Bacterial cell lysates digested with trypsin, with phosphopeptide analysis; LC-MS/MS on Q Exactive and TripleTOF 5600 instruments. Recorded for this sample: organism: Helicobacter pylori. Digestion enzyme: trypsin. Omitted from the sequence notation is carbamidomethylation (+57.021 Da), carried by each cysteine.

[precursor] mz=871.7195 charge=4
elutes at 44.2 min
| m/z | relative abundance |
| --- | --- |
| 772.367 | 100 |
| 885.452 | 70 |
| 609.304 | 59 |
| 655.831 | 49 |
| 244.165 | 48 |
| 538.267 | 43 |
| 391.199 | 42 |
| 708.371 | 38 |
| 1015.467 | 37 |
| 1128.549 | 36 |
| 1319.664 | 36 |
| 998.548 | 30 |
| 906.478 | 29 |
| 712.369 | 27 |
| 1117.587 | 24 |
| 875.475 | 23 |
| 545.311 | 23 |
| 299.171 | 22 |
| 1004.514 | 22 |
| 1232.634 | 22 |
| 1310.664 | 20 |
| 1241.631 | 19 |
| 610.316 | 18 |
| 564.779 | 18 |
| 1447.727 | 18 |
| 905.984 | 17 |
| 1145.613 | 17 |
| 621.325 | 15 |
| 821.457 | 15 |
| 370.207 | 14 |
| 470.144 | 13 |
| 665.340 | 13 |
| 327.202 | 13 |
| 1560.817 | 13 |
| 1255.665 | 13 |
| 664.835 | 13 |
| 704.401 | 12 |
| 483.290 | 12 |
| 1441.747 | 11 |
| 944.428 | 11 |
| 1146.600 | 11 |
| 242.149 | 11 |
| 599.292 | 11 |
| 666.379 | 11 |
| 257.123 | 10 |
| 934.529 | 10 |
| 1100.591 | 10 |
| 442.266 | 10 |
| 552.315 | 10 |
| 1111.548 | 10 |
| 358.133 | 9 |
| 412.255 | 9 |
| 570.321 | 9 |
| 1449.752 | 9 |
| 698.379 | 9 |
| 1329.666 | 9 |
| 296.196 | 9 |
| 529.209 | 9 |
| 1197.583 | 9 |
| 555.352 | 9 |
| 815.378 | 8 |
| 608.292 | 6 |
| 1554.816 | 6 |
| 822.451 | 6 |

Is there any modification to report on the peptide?
Yes, it is modified: oxidation on M29.

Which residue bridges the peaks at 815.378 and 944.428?
The match is glutamate (E): gap 129.050, residue mass 129.043.

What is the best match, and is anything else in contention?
{"NNESEKLEALLSLIANALLQSSFLLYAFM(ox)PK": "99%"}

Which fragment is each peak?
242.15 → internal LQ
244.17 → y2
257.12 → internal ANA
299.17 → internal IAN
327.20 → y3-CH4SO
358.13 → b3
370.21 → internal IANA
391.20 → y3
412.26 → internal LIAN
442.27 → internal KLEA
529.21 → internal YAFM(ox)
538.27 → y4
564.78 → b10++
609.30 → y5
621.33 → b11++
655.83 → b12-H2O++
664.84 → b12++
665.34 → b12++ 13C
708.37 → y6-CH4SO
712.37 → b13-H2O++
772.37 → y6
815.38 → b7
821.46 → y7-CH4SO
885.45 → y7
905.98 → b17++
906.48 → b17++ 13C
944.43 → b8
1015.47 → b9
1117.59 → b21-H2O++
1128.55 → b10
1145.61 → y9
1232.63 → y10
1241.63 → b11
1255.67 → y11-CH4SO
1310.66 → b12-H2O
1319.66 → y11
1441.75 → b13
1447.73 → y12
1554.82 → b14
1560.82 → y13

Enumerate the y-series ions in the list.
y2, y3, y4, y5, y6, y7, y9, y10, y11, y12 and y13.